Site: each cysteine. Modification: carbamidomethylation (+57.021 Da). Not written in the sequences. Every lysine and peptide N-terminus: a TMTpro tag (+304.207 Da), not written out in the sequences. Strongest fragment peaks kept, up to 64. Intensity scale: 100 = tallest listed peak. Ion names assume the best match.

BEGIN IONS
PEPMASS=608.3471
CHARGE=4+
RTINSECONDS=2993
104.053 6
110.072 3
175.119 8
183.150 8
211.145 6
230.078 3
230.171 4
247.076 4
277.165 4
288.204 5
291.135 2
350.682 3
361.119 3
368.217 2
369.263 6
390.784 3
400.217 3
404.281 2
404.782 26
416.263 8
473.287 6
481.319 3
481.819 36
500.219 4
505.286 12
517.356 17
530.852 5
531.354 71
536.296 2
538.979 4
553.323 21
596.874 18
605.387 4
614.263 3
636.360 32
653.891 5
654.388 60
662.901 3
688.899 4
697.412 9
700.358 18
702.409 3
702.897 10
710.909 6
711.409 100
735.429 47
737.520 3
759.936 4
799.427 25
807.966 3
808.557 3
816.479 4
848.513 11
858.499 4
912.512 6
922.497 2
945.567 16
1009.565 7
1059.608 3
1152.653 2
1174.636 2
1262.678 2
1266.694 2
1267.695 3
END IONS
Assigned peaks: 175.119 -> y1 +R; 288.204 -> y2 +L; 416.263 -> y3 +Q; 553.323 -> y4 +H; 277.165 -> y4^2; 700.358 -> y5 +M[Oxidation]; 350.682 -> y5^2; 799.427 -> y6 +V; 400.217 -> y6^2; 912.512 -> y7 +L; 1009.565 -> y8 +P; 505.286 -> y8^2; 737.520 -> b1 +K; 369.263 -> b1^2; 808.557 -> b2 +A; 404.782 -> b2^2; 481.819 -> b4^2 +PG; 531.354 -> b5^2 +V; 596.874 -> b6^2 +M; 654.388 -> b7^2 +D; 711.409 -> b8^2 +N; 759.936 -> b9^2 +P; 816.479 -> b10^2 +L; 536.296 -> y4-NH3; 636.360 -> y5-CH4SO; 735.429 -> y6-CH4SO; 368.217 -> y6-CH4SO^2; 848.513 -> y7-CH4SO; 945.567 -> y8-CH4SO; 473.287 -> y8-CH4SO^2; 1059.608 -> y9-CH4SO; 1174.636 -> y10-CH4SO; 702.409 -> b8-H2O^2; 702.897 -> b8-NH3^2; 807.966 -> b10-NH3^2; 183.150 -> int. PL-CO; 211.145 -> int. PL; 230.078 -> int. DN; 247.076 -> int. MD; 361.119 -> int. MDN; 500.219 -> int. PGVMD; 614.263 -> int. PGVMDN; 104.053 -> M immonium; 110.072 -> H immonium
Candidate: KAPGVMDNPLVM[Oxidation]HQLR (99%)
Mods: oxidation on M12
Mass error: +2.5 ppm
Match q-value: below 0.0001
From protein: Myosin-6 (Myh6, Q02566)
Taxon: Mus musculus
Neutral mass: 2429.359 Da
Order not shown by the fragments: P3-G4

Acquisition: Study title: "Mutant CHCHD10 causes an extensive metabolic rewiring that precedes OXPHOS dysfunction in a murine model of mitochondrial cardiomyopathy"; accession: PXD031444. Origin (species): Mus musculus. The peptides result from digestion with trypsin. Instrument used: Orbitrap Fusion Lumos. Fragmentation used: HCD.